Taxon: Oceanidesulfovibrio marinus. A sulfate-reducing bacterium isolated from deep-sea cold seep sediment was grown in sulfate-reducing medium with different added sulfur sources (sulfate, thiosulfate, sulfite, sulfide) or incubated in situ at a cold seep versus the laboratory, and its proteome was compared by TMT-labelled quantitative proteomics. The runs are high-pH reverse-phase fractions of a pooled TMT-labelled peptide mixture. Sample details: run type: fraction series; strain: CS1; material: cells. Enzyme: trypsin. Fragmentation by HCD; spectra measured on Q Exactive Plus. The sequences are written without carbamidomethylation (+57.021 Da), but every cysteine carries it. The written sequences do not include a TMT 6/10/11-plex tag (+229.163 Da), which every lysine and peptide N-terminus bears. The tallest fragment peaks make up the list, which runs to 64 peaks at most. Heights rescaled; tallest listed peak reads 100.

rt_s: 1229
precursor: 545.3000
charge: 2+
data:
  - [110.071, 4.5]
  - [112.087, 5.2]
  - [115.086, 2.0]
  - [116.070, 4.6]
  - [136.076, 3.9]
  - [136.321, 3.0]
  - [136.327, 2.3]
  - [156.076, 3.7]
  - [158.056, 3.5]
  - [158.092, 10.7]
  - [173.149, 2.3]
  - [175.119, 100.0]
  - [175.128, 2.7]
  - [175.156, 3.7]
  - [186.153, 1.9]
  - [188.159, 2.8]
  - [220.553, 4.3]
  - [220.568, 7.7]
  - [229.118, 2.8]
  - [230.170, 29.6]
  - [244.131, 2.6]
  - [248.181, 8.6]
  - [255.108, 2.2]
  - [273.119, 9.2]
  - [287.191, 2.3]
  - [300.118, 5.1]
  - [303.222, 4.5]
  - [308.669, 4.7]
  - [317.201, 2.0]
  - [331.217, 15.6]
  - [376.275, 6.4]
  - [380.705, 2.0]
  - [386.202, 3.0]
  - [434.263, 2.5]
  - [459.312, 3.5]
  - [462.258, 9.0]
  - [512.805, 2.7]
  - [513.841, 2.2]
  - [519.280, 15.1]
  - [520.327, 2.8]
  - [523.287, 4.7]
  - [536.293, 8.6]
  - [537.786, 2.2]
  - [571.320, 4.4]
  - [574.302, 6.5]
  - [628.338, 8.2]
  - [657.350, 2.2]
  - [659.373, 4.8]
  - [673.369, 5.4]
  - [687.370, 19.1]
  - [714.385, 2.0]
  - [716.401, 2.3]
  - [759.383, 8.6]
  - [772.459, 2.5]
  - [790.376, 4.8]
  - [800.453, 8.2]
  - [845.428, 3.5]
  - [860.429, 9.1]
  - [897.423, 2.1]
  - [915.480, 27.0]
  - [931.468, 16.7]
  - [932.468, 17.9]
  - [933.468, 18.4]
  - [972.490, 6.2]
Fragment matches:
m/z 175.119: y1+ +R
m/z 571.320: y5+
m/z 628.338: y6+ +G
m/z 759.383: y7+ +M
m/z 331.217: b1+ +T
m/z 462.258: b2+ +M
m/z 519.280: b3+ +G
m/z 687.370: b5+ +PA
m/z 800.453: b6+ +L
m/z 915.480: b7+ +D
m/z 158.092: y1-NH3+
m/z 273.119: y2-NH3+
m/z 386.202: y3-NH3+
m/z 303.222: a1+
m/z 434.263: a2+
m/z 659.373: a5+
m/z 772.459: a6+
m/z 536.293: prec-H2O++
m/z 229.118: int. LD
m/z 112.087: imm(R-NH3)
m/z 230.170: intact tag
Peptide: TMGPALDR
Confidence in the match: almost certain, 99%
Mods: only the fixed ones | Calculated monoisotopic mass: 1088.5851 Da | Error: +0.3 ppm | Backbone bonds with an ion: 6 of 7 | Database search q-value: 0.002 | Peptide ends: one end was not made by the enzyme | Residues the ladder does not order: P4-A5